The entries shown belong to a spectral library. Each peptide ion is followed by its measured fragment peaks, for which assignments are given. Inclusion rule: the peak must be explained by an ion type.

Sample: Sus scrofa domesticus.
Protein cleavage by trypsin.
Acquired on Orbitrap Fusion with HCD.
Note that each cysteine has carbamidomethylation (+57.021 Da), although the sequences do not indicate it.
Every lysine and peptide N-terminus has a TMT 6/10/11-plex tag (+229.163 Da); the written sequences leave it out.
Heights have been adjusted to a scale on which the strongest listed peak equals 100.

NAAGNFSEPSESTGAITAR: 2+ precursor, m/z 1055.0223
120.081   5 "imm. F"
158.092   10 "y1-NH3"
173.092   5 "int. TA"
175.119   52 "y1"
229.130   8 "y2-NH3"
230.170   93 "cleaved tag"
246.156   12 "y2"
296.124   13 "int. SEP-H2O"
314.135   7 "int. SEP"
316.218   31 "a1"
330.177   13 "y3-NH3"
344.213   100 "b1"
347.203   15 "y3"
387.255   51 "a2"
401.166   5 "int. SEPS"
415.250   87 "b2"
458.292   18 "a3"
460.287   7 "y4"
486.287   70 "b3"
531.325   5 "y5"
543.308   33 "b4"
588.346   15 "y6"
629.357   13 "a5"
657.351   66 "b5"
689.395   9 "y7"
776.424   61 "y8"
804.418   32 "b6"
863.455   7 "a7"
874.432   7 "b7-NH3"
891.450   34 "b7"
905.462   7 "y9"
992.497   25 "y10"
1002.483   14 "b8-H2O"
1003.472   15 "b8-NH3"
1020.492   83 "b8"
1046.015   19 "parent-H2O(2+)"
1046.512   85 "parent-NH3(2+)"
1071.538   6 "y11-H2O"
1089.551   94 "y11"
1218.590   11 "y12"
1305.624   22 "y13"
1333.615   7 "b11"
1452.697   5 "y14"
Assignment confidence: 0.99

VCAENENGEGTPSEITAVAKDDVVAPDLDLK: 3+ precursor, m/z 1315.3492
230.170   100 "cleaved tag"
301.244   23 "a1"
314.134   6 "int. PSE"
329.238   36 "b1"
376.275   35 "y1"
489.269   22 "b2"
489.360   74 "y2"
560.307   13 "b3"
604.386   11 "y3"
689.349   24 "b4"
717.469   28 "y4"
803.391   16 "b5"
832.504   6 "y5"
893.521   15 "y12(2+)"
929.037   14 "y13(2+)"
929.548   53 "y6"
932.432   11 "b6"
1000.585   23 "y7"
1046.468   8 "b7"
1099.652   12 "y8"
1121.161   11 "y17(2+)"
1198.721   7 "y9"
1277.719   7 "y20(2+)"
1309.342   14 "parent-H2O(3+)"
1373.650   9 "b22(2+)"
1390.606   8 "b11"
Assignment confidence: 0.99